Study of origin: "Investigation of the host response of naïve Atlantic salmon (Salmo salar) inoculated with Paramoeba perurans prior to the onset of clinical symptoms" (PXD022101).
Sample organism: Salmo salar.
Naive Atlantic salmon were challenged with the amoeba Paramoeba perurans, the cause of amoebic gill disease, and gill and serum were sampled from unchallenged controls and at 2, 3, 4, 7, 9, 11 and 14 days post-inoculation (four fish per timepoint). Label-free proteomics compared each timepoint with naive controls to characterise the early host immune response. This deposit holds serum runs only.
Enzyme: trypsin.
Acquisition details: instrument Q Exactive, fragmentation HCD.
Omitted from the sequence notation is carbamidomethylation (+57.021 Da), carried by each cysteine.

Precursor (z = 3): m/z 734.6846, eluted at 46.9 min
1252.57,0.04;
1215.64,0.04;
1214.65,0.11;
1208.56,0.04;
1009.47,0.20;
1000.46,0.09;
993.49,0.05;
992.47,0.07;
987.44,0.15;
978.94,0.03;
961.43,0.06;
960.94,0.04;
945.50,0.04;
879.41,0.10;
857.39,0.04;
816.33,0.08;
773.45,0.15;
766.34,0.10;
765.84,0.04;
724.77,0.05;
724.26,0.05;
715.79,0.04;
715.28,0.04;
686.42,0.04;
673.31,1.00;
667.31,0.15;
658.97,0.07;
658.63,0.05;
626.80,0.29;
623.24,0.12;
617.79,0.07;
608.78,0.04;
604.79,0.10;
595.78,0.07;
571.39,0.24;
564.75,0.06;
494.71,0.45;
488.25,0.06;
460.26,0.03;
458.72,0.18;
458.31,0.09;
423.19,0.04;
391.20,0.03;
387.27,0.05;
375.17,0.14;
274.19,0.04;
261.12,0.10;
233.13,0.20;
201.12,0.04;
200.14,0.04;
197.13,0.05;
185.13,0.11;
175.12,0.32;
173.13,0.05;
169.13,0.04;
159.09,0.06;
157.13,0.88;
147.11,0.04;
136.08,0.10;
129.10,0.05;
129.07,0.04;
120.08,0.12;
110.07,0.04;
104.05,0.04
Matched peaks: y1 175.12, y2 274.19, y3 387.27, y4 458.31, y5 571.39, y6 686.42, y7 773.45, y9 945.50, y12 1214.65, y14^2 765.84, y16^2 879.41, y17^2 960.94, y18^2 1009.47, y18^3 673.31, b2 185.13, y18-18^2 1000.46, a2 157.13, internal PYN 375.17, internal YNL 391.20, internal IPYN 488.25, immonium Y 136.08
Match: AIPYNLYDPATGDSDIALVR plus a calcium ion in place of two protons (+37.947 Da), site not determined
Certainty: fairly high
Source protein: Coagulation factor VIIi (f7i, A0ABM3D8P3)
Protein's organism: Salmo salar
Observed mass: 2201.032 Da